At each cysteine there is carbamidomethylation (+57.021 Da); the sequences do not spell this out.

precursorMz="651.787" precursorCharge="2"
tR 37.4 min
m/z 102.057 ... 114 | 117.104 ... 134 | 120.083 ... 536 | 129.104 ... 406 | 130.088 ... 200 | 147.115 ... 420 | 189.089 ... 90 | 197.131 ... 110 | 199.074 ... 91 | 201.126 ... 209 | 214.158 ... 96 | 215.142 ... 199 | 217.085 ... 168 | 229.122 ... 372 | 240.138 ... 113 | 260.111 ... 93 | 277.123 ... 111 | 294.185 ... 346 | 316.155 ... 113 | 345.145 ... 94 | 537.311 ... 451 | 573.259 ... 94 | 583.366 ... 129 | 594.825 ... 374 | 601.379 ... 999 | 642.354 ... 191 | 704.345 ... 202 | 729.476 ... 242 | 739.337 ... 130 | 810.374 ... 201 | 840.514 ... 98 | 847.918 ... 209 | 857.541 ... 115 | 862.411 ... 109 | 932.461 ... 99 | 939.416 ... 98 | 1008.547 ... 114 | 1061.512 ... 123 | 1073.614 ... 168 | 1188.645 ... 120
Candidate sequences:
* ESFEANEDFSK, 98%
Modified residues: none; Intensity explained: 30%; Neutral mass: 1301.559 Da
Peak assignments:
mz,ion
102.057,a1
120.083,immonium F
129.104,y1-H2O
130.088,y1-NH3
147.115,y1
189.089,a2
199.074,b2-H2O
217.085,b2
739.337,y6
810.374,y7
939.416,y8

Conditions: Recorded for this sample: material: bacterial cells; medium: meat simulation medium; time: exponential growth phase. Proteins were digested with trypsin. Mass spectrometer Q Exactive HF-X, fragmentation HCD.